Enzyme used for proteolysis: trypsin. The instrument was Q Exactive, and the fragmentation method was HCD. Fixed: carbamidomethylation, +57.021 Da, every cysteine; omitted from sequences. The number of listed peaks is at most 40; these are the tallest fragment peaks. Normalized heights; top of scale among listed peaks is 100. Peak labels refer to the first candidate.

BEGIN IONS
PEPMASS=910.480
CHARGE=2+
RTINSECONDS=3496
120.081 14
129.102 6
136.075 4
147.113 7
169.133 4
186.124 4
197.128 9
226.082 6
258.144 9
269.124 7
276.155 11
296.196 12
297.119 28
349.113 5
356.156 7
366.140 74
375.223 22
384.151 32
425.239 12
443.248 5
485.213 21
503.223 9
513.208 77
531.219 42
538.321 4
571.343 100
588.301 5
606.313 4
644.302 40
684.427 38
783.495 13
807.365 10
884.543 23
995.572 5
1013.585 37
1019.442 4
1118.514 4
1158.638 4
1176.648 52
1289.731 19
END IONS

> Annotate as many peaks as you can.
y1: 147.113
y2: 276.155
y3: 375.223
y5: 571.343
y6: 684.427
y7: 783.495
y8: 884.543
y9: 1013.585
y10: 1176.648
y11: 1289.731
b2: 226.082
b3: 297.119
b4: 384.151
b5: 531.219
b6: 644.302
b7: 807.365
y1-H2O: 129.102
y2-H2O: 258.144
y9-H2O: 995.572
y10-H2O: 1158.638
b4-H2O: 366.140
b5-H2O: 513.208
b9-H2O: 1019.442
b10-H2O: 1118.514
a3: 269.124
a4: 356.156
a5: 503.223
internal PV-CO: 169.133
internal PV: 197.128
internal PVV: 296.196
internal PVVE: 425.239
internal ETVL: 443.248
imm F: 120.081
imm Y: 136.075

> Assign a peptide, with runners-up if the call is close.
(-17.03)-QNASFLYETVLPVVEK (99%)

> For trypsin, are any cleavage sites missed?
None.